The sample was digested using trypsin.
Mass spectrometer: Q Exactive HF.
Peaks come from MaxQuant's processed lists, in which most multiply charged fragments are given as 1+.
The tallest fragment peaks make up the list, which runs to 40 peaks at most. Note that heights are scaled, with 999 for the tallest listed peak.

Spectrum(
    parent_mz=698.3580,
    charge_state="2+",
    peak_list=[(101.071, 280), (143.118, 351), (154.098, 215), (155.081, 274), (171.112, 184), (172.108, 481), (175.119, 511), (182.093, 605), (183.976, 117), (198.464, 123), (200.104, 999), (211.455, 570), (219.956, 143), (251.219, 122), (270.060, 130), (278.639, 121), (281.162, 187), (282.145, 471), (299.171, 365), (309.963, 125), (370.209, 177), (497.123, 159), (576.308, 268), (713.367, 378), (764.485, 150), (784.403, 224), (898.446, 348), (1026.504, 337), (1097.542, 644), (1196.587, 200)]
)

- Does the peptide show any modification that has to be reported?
  The answer is no.

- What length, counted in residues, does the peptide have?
  It contains 13 residues.

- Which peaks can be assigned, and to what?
  y1 +R 175.12; y5 576.31; y6 +H 713.37; y7 +A 784.40; y8 +N 898.45; y9 +Q 1026.50; y10 +A 1097.54; b2 +QA 200.10; b3 +V 299.17; b4 +A 370.21; b2-H2O 182.09; b3-H2O 281.16; b3-NH3 282.15; a1 101.07; a2 172.11; internal AV-CO 143.12; internal AV 171.11

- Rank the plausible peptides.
  QAVAQNAHNSSLR (prob. 0.99)